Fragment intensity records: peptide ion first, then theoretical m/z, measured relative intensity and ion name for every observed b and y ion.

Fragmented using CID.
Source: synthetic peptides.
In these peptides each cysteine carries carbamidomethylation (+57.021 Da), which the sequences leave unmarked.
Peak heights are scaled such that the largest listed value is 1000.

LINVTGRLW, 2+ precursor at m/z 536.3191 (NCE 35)
205.097	260 y1,
227.175	280 b2,
318.181	150 y2,
341.218	270 b3,
377.732	20 b7^2,
423.235	150 y7^2,
434.274	160 b8^2,
440.287	490 b4,
474.282	80 y3,
479.777	120 y8^2,
531.304	420 y4,
541.334	10 b5,
598.356	30 b6,
632.352	1000 y5,
731.420	270 y6,
754.457	150 b7,
845.463	900 y7,
867.541	560 b8,
958.547	10 y8

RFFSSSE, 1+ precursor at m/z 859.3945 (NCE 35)
304.177	150 b2,
322.124	110 y3,
409.157	20 y4,
451.245	260 b3,
538.277	200 b4,
556.225	150 y5,
625.309	340 b5,
703.293	100 y6,
712.341	1000 b6

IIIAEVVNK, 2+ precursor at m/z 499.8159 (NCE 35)
227.175	300 b2,
261.156	40 y2,
340.259	70 b3,
360.224	30 y3,
386.732	60 y7^2,
411.297	40 b4,
459.293	30 y4,
540.339	30 b5,
588.335	80 y5,
639.408	40 b6,
659.372	210 y6,
738.476	50 b7,
772.456	1000 y7,
852.519	20 b8,
885.540	20 y8

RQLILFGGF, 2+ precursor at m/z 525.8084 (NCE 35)
166.086	310 y1,
223.108	200 y2,
280.129	400 y3,
285.167	30 b2,
312.713	110 b5^2,
386.247	40 b6^2,
398.251	110 b3,
414.758	60 b7^2,
427.198	730 y4,
443.269	240 b8^2,
511.335	720 b4,
540.282	530 y5,
624.419	840 b5,
653.366	90 y6,
766.450	30 y7,
771.488	1000 b6,
828.509	340 b7,
885.531	530 b8

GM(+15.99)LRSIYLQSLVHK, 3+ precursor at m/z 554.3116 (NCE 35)
205.064	15 b2,
248.666	15 y4^2,
284.172	90 y2,
292.182	75 y5^2,
337.686	75 b6^2,
356.211	60 y6^2,
383.240	164 y3,
412.753	209 y7^2,
419.218	164 b7^2,
474.249	134 b4,
475.760	179 b8^2,
494.285	149 y8^2,
496.324	194 y4,
539.789	134 b9^2,
561.281	30 b5,
583.356	1000 y5,
594.343	15 y10^2,
639.847	60 b11^2,
672.393	90 y11^2,
674.365	403 b6,
689.382	75 b12^2,
711.415	657 y6,
728.935	179 y12^2,
757.911	537 b13^2,
824.499	239 y7,
837.429	597 b7,
950.513	209 b8,
987.562	60 y8,
1078.571	30 b9,
1377.756	30 b12

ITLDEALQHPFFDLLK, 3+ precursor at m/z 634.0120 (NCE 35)
187.144	20 y3^2,
215.139	50 b2,
440.252	10 y7^2,
443.250	10 b4,
508.782	40 y8^2,
572.293	20 b5,
664.872	30 y11^2,
729.393	90 y12^2,
786.906	270 y13^2,
843.448	1000 y14^2,
879.497	40 y7,
884.472	10 b8,
893.972	260 y15^2,
1016.556	20 y8

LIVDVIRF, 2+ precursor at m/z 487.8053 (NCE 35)
166.086	70 y1,
227.175	390 b2,
322.187	90 y2,
326.244	80 b3,
374.721	70 y6^2,
405.266	320 b7^2,
431.263	10 y7^2,
435.271	170 y3,
441.271	60 b4,
534.340	70 y4,
540.339	100 b5,
649.367	280 y5,
653.423	40 b6,
748.435	1000 y6,
809.524	160 b7,
861.519	20 y7

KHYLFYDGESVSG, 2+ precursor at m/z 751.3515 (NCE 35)
262.140	20 y3,
266.161	30 b2,
349.172	20 y4,
429.224	60 b3,
484.237	10 b7^2,
512.748	30 b8^2,
535.236	50 y6,
542.309	140 b4,
577.269	100 b9^2,
620.785	180 b10^2,
650.263	70 y7,
670.320	1000 b11^2,
687.304	110 y12^2,
689.377	160 b5,
713.836	670 b12^2,
813.326	100 y8,
852.440	130 b6,
960.395	90 y9,
967.467	180 b7,
1024.489	10 b8,
1073.479	40 y10,
1153.531	100 b9,
1236.542	30 y11,
1240.563	70 b10,
1339.632	50 b11

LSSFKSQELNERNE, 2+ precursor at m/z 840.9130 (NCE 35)
288.155	20 b3,
389.708	20 b7^2,
418.204	160 y3,
435.224	40 b4,
547.247	110 y4,
563.319	70 b5,
623.805	230 y10^2,
632.314	20 b11^2,
650.351	80 b6,
661.290	270 y5,
697.339	240 y11^2,
710.365	210 b12^2,
740.855	390 y12^2,
767.386	370 b13^2,
774.374	300 y6,
778.409	100 b7,
784.371	200 y13^2,
903.417	210 y7,
907.452	120 b8,
1020.536	100 b9,
1031.475	210 y8,
1118.507	1000 y9,
1134.579	40 b10,
1246.602	160 y10,
1263.622	70 b11,
1393.671	20 y11,
1480.703	10 y12

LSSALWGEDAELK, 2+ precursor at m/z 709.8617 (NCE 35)
260.197	70 y2,
352.677	20 y6^2,
359.193	110 b4,
381.187	10 y7^2,
389.239	60 y3,
460.277	60 y4,
472.277	200 b5,
474.227	20 y8^2,
530.769	20 y9^2,
575.304	110 y5,
609.804	80 y11^2,
653.320	220 y12^2,
658.356	250 b6,
704.346	10 y6,
761.368	1000 y7,
844.420	50 b8,
947.447	970 y8,
959.447	60 b9,
1030.484	60 b10,
1060.531	230 y9,
1131.568	40 y10,
1159.527	140 b11,
1218.600	100 y11,
1272.611	110 b12